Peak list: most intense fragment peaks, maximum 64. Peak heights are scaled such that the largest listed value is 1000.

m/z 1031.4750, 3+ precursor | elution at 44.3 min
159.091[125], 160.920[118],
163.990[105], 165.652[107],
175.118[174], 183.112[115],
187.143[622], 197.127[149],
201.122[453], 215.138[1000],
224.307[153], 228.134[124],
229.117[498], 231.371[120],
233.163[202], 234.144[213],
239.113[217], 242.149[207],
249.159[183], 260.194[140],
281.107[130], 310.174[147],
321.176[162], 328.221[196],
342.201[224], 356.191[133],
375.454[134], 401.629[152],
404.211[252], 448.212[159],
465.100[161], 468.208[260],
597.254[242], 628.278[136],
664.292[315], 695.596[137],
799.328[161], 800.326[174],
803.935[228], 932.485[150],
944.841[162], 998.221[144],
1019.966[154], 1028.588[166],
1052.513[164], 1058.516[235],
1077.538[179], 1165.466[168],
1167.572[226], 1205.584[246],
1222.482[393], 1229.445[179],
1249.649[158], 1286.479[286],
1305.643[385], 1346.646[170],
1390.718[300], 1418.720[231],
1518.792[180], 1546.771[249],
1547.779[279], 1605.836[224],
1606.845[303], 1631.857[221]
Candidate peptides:
#1 LDIFDYERPVGIQIFGGDEEAMEM(ox)SSK, high, 98%
Modified residues: oxidation on M24
Calculated monoisotopic mass: 3091.4155 Da
Share of listed intensity explained: 39%
Cleavages seen: 13 of 26
Protein: tRNA-dihydrouridine synthase (Fjoh_1074, A5FL15)
Protein positions: 62-88
Species: Flavobacterium johnsoniae
Matched peaks:
159.091[125] = ?, 160.920[118] = ?,
163.990[105] = ?, 165.652[107] = ?,
175.118[174] = ?, 183.112[115] = ?,
187.143[622] = ?, 197.127[149] = ?,
201.122[453] = a2, 215.138[1000] = ?,
224.307[153] = ?, 228.134[124] = ?,
229.117[498] = b2, 231.371[120] = ?,
233.163[202] = ?, 234.144[213] = y2,
239.113[217] = ?, 242.149[207] = ?,
249.159[183] = ?, 260.194[140] = ?,
281.107[130] = ?, 310.174[147] = ?,
321.176[162] = y3, 328.221[196] = ?,
342.201[224] = b3, 356.191[133] = ?,
375.454[134] = ?, 401.629[152] = ?,
404.211[252] = y4-CH4SO, 448.212[159] = ?,
465.100[161] = ?, 468.208[260] = y4,
597.254[242] = y5, 628.278[136] = ?,
664.292[315] = y6-CH4SO, 695.596[137] = ?,
799.328[161] = y7, 800.326[174] = ?,
803.935[228] = ?, 932.485[150] = b16^2+,
944.841[162] = ?, 998.221[144] = ?,
1019.966[154] = ?, 1028.588[166] = ?,
1052.513[164] = b8, 1058.516[235] = ?,
1077.538[179] = ?, 1165.466[168] = y11-CH4SO,
1167.572[226] = ?, 1205.584[246] = ?,
1222.482[393] = y12-CH4SO, 1229.445[179] = y11,
1249.649[158] = ?, 1286.479[286] = y12,
1305.643[385] = b11, 1346.646[170] = ?,
1390.718[300] = ?, 1418.720[231] = b12,
1518.792[180] = a13, 1546.771[249] = b13,
1547.779[279] = b13 iso1, 1605.836[224] = ?,
1606.845[303] = ?, 1631.857[221] = ?

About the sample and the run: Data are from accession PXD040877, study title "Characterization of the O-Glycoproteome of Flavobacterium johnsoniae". Derived from Flavobacterium johnsoniae UW101. The sample: strain: UW101; material: soluble fraction; extract: SDS-PAGE gel bands, trypsin digest. Digestion of the proteins employed trypsin. The instrument was Orbitrap Fusion Lumos.